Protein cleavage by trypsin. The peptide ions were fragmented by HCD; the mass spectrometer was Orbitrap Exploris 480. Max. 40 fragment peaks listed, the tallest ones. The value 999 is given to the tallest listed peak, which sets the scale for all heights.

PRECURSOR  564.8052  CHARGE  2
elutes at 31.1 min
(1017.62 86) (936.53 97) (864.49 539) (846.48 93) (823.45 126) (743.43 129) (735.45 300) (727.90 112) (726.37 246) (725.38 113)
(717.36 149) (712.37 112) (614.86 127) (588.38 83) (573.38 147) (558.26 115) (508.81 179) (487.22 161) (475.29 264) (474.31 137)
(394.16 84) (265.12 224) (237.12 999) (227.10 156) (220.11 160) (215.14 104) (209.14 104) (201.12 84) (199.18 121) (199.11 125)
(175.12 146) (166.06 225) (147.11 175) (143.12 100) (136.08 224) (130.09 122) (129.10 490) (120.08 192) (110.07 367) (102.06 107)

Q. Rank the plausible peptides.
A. TYEFLSQIK (99%)

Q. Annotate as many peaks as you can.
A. {"a2": 237.12, "y7": 864.49, "y1-18": 129.10, "y6": 735.45, "y4": 475.29, "Imm-Y": 136.08, "b2": 265.12, "Imm-F": 120.08, "y1": 147.11, "y1-17": 130.09, "Imm-E": 102.06, "y7-18": 846.48, "int. LS": 201.12, "b3": 394.16, "y5": 588.38}

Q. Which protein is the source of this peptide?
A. Curli production assembly/transport component CsgG (C3Y92_04135, A0A4P6HH83, Solidesulfovibrio carbinolicus), residues 61 to 69.

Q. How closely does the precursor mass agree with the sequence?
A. Error in ppm: +8.5 (calculated m/z 564.8004).